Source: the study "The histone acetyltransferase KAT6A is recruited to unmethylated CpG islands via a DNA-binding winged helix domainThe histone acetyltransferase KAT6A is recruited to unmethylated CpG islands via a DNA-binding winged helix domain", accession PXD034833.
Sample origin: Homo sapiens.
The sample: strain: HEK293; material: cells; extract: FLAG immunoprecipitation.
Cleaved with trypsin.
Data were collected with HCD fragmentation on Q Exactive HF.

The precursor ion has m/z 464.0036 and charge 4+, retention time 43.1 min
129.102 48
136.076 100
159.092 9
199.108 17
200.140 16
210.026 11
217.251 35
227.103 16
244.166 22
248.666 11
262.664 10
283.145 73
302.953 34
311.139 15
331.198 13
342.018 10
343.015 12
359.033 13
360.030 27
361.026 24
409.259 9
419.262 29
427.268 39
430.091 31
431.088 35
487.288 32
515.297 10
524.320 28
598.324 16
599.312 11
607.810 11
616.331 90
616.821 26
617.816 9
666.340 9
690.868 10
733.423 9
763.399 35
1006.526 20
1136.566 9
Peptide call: NLKAPPPESWNTVSGKK, 0.90
Modifications: none
Precursor error: +0.5 ppm
Bond coverage: 7 of 16
Protein: OTU domain-containing protein 4 (OTUD4, Q01804)
Location: 328-344
Species: Homo sapiens
Order not shown by the fragments: N1-A4, P7-E8, S9-W10, T12-V13, S14-K17
Fragment matches: 129.102 is y1-H2O+, 427.268 is b4+, 419.262 is y4+, 524.320 is b5+, 616.821 is y11++, 1006.526 is y9+, 200.140 is a2+, 607.810 is y11-H2O++, 262.664 is b5++, 409.259 is b4-H2O+, 617.816 is b11++, 159.092 is imm W, 733.423 is y7+